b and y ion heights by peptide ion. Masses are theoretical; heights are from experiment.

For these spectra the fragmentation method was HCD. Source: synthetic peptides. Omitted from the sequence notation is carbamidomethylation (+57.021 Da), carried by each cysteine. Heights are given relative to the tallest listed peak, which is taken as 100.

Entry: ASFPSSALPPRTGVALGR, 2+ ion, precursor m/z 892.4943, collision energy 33
175.119 92 y1
416.262 11 y4
512.307 94 y10++
572.352 11 y6
648.299 10 b7
673.399 13 y7
739.926 100 y15++
761.383 14 b8
813.460 53 y16++
1023.606 33 y10
1609.870 11 b17

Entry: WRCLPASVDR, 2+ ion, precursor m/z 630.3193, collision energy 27
175.119 100 y1
343.188 12 b2
503.218 5 b3
616.302 15 b4
644.336 28 y6
917.451 28 y8
970.493 17 b8
1085.520 69 b9

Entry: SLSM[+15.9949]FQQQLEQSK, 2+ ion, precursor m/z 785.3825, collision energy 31
147.113 15 y1
201.123 30 b2
234.145 50 y2
288.155 21 b3
362.203 45 y3
435.191 13 b4
491.246 63 y4
568.291 8 y9++
582.259 9 b5
604.330 54 y5
685.324 9 y11++
710.318 4 b6
732.389 39 y6
838.376 4 b7
860.447 56 y7
966.435 3 b8
988.506 53 y8
1135.574 100 y9
1282.610 3 y10
1369.642 13 y11

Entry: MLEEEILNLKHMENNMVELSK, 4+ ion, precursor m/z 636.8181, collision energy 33
147.113 48 y1
234.145 56 y2
245.132 84 b2
347.229 52 y3
374.174 11 b3
476.271 67 y4
503.217 9 b4
575.340 68 y5
600.643 12 y15+++
632.260 24 b5
638.338 11 y16+++
666.308 30 y11++
675.858 10 b11++
706.380 40 y6
724.366 29 y18+++
730.355 40 y12++
767.380 41 y19+++
786.897 28 y13++
805.075 25 y20+++
820.423 17 y7
843.919 87 y14++
900.461 100 y15++
934.466 21 y8
957.003 39 y16++
1021.524 44 y17++
1063.509 25 y9
1086.045 34 y18++
1150.567 11 y19++
1194.549 24 y10
1331.608 28 y11

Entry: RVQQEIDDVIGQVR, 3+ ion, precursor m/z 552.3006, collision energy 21
175.119 3 y1
201.627 1 y3++
230.137 1 y4++
256.177 1 b2
256.651 1 b4++
274.187 3 y2
286.679 21 y5++
321.172 9 b5++
336.214 3 y6++
377.714 13 b6++
384.235 6 b3
393.727 1 y7++
402.246 8 y3
435.227 5 b7++
451.241 1 y8++
459.267 100 y4
492.741 27 b8++
507.783 1 y9++
512.294 5 b4
542.275 34 b9++
572.352 84 y5
598.817 8 b10++
627.328 2 b11++
636.333 1 y11++
641.337 22 b5
671.420 5 y6
691.357 1 b12++
740.891 1 b13++
754.421 8 b6
786.447 6 y7
869.448 4 b7
901.474 12 y8
984.474 34 b8
1014.558 1 y9
1083.543 27 b9